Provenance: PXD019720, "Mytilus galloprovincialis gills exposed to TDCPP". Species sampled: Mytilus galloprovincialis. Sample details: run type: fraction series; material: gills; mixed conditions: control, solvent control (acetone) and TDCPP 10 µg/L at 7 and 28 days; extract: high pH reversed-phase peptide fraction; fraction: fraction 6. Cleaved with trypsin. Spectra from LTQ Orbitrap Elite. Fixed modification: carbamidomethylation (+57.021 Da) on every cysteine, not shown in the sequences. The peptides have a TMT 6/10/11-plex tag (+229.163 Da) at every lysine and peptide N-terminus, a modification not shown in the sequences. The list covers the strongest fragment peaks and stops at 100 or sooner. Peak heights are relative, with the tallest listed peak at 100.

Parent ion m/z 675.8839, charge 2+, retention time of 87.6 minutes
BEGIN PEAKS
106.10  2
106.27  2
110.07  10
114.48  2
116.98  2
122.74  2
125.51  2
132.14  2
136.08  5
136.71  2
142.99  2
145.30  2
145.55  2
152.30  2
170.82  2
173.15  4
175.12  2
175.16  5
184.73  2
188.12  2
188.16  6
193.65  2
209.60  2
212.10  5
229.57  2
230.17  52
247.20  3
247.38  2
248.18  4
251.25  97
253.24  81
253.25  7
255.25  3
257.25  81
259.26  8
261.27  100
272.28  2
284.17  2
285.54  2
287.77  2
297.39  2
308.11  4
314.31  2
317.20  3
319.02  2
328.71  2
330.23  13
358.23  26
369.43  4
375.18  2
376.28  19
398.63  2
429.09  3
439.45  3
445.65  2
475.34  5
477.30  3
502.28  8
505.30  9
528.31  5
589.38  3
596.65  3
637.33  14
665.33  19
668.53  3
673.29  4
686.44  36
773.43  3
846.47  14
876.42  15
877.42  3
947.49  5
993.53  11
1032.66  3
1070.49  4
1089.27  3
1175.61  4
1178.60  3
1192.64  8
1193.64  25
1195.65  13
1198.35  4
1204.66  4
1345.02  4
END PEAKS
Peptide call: QFCPNVK (confidence 99%)
Modifications: only the fixed ones | Elemental formula: C55[13C]8H101N13[15N]2O15S | Monoisotopic mass: 1349.7531 Da | Cleavages seen: 6 of 6 | Precursor neutral mass: 1349.753 Da | Order not fixed by the main ion series: none
Interpreted peaks: 376.28 y1, 475.34 y2, 589.38 y3, 686.44 y4, 846.47 y5, 358.23 b1, 505.30 b2, 665.33 b3, 876.42 b5, 330.23 a1, 477.30 a2, 637.33 a3, 230.17 tag ion